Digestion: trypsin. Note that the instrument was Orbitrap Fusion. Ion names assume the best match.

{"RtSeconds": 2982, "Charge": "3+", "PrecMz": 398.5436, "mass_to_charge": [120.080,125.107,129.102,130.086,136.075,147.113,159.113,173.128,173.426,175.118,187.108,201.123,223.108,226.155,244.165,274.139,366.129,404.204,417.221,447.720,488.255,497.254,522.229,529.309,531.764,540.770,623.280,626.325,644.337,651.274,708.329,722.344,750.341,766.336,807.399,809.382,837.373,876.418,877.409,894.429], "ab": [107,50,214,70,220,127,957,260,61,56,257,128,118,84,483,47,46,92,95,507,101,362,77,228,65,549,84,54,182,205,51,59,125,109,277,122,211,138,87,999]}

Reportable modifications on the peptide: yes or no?
No reportable modification.

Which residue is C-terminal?
K (lysine).

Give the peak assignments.
* 147.113 = y1 +K
* 244.165 = y2 +P
* 187.108 = y3++ +E
* 529.309 = y4 +R
* 644.337 = y5 +D
* 807.399 = y6 +Y
* 404.204 = y6++
* 894.429 = y7 +S
* 447.720 = y7++
* 497.254 = y8++ +V
* 540.770 = y9++ +S
* 201.123 = b2 +LS
* 129.102 = y1-H2O
* 130.086 = y1-NH3
* 226.155 = y2-H2O
* 626.325 = y5-H2O
* 876.418 = y7-H2O
* 877.409 = y7-NH3
* 531.764 = y9-H2O++
* 173.128 = a2
* 274.139 = int SVS
* 366.129 = int SYD
* 522.229 = int SYDR
* 136.075 = Imm-Y

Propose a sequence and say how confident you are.
LSVSYDREPK 99%